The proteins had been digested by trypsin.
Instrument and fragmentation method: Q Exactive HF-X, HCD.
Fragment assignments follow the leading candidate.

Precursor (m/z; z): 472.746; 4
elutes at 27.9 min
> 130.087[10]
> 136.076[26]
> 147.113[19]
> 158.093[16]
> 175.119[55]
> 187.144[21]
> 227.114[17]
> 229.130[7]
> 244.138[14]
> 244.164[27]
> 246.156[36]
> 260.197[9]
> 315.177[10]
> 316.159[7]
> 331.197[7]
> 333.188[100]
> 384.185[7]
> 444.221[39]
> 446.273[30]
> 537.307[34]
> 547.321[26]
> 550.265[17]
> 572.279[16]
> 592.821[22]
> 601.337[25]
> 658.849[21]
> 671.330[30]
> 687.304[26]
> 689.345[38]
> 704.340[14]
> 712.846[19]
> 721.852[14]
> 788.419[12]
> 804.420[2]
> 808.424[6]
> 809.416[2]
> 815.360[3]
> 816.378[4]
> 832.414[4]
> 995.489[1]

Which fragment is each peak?
175.119 (y1 +R), 246.156 (y2 +A), 333.188 (y3 +S), 446.273 (y4 +L), 547.321 (y5 +T), 537.307 (y9^2+), 601.337 (y10^2+ +Q), 658.849 (y11^2+ +D), 244.138 (b2 +SR), 315.177 (b3 +A), 158.093 (b3^2+), 444.221 (b4 +E), 572.279 (b5 +Q), 687.304 (b6 +D), 815.360 (b7 +Q), 550.265 (b9^2+ +QR), 671.330 (b11^2+ +LE), 721.852 (b12^2+ +T), 229.130 (y2-NH3), 316.159 (y3-NH3), 592.821 (y10-NH3^2+), 227.114 (b2-NH3), 712.846 (b12-H2O^2+)

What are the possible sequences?
SRAEQDQQRLETLSAR, very strong

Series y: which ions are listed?
y1, y2, y3, y4, y5, y9, y10 and y11.

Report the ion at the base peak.
At m/z 333.188: y3, corresponding to the last 3 residues (SAR), charge 1+.